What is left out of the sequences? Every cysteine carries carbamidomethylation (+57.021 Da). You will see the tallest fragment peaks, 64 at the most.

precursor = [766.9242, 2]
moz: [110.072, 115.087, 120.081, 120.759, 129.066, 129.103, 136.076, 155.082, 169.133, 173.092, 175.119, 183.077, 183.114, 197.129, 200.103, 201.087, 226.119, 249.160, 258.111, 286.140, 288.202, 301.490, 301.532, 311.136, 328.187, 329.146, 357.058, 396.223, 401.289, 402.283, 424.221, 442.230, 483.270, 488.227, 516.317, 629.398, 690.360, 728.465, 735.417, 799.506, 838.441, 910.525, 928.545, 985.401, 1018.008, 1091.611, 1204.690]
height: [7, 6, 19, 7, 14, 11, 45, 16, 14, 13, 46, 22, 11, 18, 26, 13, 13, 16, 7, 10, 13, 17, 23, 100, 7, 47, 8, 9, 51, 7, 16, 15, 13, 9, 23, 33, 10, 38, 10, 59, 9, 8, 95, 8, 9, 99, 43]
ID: EAQLYEAVLDLLR
Confidence: 0.99
Modified residues: none; Calculated monoisotopic mass: 1531.8246 Da; Error: +6.0 ppm; Share of listed intensity explained: 73%; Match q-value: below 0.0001; Stretches of unproven order: E1-A2
Marked peaks:
m/z 136.076: Y immonium
m/z 173.092: a2
m/z 175.119: y1
m/z 183.077: b2-H2O
m/z 200.103: internal-AQ
m/z 201.087: b2
m/z 288.202: y2
m/z 311.136: b3-H2O
m/z 328.187: internal-VLD
m/z 329.146: b3
m/z 401.289: y3
m/z 424.221: b4-H2O
m/z 442.230: b4
m/z 516.317: y4
m/z 629.398: y5
m/z 728.465: y6
m/z 799.506: y7
m/z 910.525: y8-H2O
m/z 928.545: y8
m/z 1091.611: y9
m/z 1204.690: y10

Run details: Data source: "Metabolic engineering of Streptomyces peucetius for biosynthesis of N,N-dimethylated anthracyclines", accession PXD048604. The sample comes from Streptomyces peucetius subsp. caesius. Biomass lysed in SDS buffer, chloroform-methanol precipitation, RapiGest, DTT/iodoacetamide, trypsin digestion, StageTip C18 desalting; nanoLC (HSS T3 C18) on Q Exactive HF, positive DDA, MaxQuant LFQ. The proteins had been digested by trypsin. The peptide ions were fragmented by HCD; the mass spectrometer was Q Exactive HF.